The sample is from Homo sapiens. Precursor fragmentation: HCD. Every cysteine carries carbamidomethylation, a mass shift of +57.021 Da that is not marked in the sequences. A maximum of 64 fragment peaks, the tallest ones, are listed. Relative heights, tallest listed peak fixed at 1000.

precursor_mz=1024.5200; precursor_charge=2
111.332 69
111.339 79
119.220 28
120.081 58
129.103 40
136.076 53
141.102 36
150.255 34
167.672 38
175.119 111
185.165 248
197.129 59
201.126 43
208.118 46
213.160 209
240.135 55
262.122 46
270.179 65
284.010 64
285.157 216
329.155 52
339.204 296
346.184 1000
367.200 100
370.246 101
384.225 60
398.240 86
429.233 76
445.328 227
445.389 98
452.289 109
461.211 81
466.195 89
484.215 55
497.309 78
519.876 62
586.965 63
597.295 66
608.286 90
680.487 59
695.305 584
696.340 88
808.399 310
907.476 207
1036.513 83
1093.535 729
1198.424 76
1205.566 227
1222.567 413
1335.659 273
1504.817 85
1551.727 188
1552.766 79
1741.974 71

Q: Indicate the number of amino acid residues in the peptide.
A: The peptide is 19 residues long.

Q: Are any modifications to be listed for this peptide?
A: Yes, it carries deamidation on Q9.

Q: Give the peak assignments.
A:
y3+: 346.184
y10+: 1093.535
y6+: 695.305
y11+: 1222.567
y7+: 808.399
y12+: 1335.659
a2+: 185.165
y11-NH3+: 1205.566
internal LGN: 285.157
b2+: 213.160
y8+: 907.476
y14+: 1551.727
y1+: 175.119
b4-NH3+: 367.200
y5+: 608.286
internal LGNL: 398.240
y9+: 1036.513
y4+: 461.211
b5+: 497.309
internal EVLS: 429.233
b3+: 270.179
b4+: 384.225
imm. F: 120.081
y3-NH3+: 329.155

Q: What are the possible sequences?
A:
1. VLGNLSEIQ(deam)GEVLSFDGNR, 0.99

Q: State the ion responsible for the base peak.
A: The ion at m/z 346.184 is y3+, corresponding to the last 3 residues (GNR), charge 1+.